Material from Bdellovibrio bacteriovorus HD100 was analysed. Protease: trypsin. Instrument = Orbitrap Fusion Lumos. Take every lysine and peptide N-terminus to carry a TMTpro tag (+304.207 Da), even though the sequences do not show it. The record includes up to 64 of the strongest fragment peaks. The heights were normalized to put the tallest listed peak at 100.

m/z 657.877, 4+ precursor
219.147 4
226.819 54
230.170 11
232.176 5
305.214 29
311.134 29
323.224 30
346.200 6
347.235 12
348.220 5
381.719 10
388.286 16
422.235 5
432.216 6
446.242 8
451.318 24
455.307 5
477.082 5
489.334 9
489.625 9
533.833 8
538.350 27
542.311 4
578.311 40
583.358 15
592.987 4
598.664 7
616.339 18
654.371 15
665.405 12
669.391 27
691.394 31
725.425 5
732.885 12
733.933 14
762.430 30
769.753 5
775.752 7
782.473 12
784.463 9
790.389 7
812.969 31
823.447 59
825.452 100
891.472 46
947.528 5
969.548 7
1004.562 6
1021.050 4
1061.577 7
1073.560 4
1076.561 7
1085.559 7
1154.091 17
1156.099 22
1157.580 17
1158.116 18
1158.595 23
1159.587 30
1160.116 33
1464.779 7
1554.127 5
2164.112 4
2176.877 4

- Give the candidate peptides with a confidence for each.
  1) SGEIAEIGTHKDLMSK (confidence 99%)

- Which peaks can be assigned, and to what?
  451.318	y1
538.350	y2
669.391	y3
782.473	y4
665.405	y6++
733.933	y7++
489.625	y7+++
784.463	y8++
812.969	y9++
542.311	y9+++
969.548	y12++
578.311	b3
691.394	b4
762.430	b5
891.472	b6
1004.562	b7
1061.577	b8
616.339	b12+++
725.425	y7-NH3++
305.214	whole tag

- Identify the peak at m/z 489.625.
  That peak, m/z 489.625, is y7+++: the last 7 residues (HKDLMSK), charge 3+.

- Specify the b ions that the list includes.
  b3, b4, b5, b6, b7, b8 and b12.

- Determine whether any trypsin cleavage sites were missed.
  The peptide has 1, after K11.

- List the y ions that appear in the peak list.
  y1, y2, y3, y4, y6, y7, y8, y9 and y12.